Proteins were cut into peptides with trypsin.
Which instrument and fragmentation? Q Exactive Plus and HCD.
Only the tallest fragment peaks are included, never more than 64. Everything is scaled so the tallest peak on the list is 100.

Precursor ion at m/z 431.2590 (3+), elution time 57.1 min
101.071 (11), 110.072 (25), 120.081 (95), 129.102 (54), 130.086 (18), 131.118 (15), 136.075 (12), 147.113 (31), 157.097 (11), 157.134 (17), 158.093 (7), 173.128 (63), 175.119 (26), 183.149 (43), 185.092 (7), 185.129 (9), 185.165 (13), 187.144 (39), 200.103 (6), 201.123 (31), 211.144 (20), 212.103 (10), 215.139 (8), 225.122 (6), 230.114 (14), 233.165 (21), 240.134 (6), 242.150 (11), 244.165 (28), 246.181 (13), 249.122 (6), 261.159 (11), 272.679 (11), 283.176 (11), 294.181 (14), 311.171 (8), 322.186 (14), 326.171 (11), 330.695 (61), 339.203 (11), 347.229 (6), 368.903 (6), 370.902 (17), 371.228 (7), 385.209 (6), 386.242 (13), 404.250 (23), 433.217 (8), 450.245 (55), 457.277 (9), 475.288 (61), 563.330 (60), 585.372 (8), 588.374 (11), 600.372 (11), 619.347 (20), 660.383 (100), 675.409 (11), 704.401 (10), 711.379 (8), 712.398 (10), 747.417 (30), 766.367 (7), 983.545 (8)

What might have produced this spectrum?
1) LKEVFSIAGTVK (0.99)

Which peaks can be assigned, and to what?
mz,ion
147.113,y1
246.181,y2
347.229,y3
404.250,y4
475.288,y5
588.374,y6
675.409,y7
371.228,b3
704.401,b6
129.102,y1-H2O
130.086,y1-NH3
386.242,y4-H2O
457.277,y5-H2O
212.103,int(AGT-H2O)
230.114,int(AGT)
242.150,int(IAG)
120.081,imm(F)
Likely interfering peptide: ISPLQFR [z=2] - y1 175.119, b2 201.123, y2 322.186, y3 450.245, y4 563.330, y5 660.383, y6 747.417